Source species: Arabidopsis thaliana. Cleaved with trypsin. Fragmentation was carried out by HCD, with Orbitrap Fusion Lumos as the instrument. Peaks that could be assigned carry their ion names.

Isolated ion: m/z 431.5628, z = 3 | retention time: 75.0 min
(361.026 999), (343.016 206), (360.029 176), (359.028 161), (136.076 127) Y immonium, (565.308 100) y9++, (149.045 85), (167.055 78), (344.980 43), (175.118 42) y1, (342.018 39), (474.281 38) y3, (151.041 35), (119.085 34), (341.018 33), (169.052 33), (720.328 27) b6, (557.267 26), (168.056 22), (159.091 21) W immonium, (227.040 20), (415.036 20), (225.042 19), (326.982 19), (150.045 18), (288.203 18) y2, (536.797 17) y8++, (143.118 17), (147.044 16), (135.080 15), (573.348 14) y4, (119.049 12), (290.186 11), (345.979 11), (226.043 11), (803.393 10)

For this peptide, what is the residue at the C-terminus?
Arginine, i.e. R.

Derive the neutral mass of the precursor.
1291.667 Da, the result of (m/z minus 1.00728) times 3.

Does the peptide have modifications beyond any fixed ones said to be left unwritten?
No modifications to list.

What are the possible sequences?
YGLRDDVWLR (almost certain)

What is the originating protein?
Protein FAR1-RELATED SEQUENCE 12 (FRS12, Q3E7I5), residues 533 to 542; number of other genes with the same peptide: 2.